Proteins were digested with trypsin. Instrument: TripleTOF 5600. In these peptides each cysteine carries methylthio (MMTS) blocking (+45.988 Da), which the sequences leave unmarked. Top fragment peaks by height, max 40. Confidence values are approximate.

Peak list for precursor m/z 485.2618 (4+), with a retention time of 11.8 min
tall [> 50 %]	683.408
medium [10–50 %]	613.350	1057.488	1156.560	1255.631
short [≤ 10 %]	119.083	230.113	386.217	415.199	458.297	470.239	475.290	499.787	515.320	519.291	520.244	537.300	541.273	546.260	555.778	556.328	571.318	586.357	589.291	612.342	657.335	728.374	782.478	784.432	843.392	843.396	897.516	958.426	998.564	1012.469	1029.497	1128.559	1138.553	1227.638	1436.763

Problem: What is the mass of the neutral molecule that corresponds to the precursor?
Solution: 1937.018 Da, which is the difference m/z − 1.00728 multiplied by 4.

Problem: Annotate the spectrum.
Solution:
458.297	y4
515.320	y5 +G
586.357	y6 +A
683.408	y7 +P
782.478	y8 +V
415.199	b3 +REE
657.335	b5 +NK
728.374	b6 +A
843.396	b7 +D
958.426	b8 +D
1057.488	b9 +V
1156.560	b10 +V
1255.631	b11 +V
520.244	b9-H2O^2
1138.553	b10-H2O
1029.497	a9
1128.559	a10
1227.638	a11
537.300	int(PAGPTI)

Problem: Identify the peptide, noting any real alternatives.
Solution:
1. REENKADDVVVPAGPTIK (99%)
Looks chimeric with: TQNITITAHGGLTK, charge 3, m/z 485.60; its peaks: b2 230.113, y5 475.290, y8 784.432, y9 897.516, y10 998.564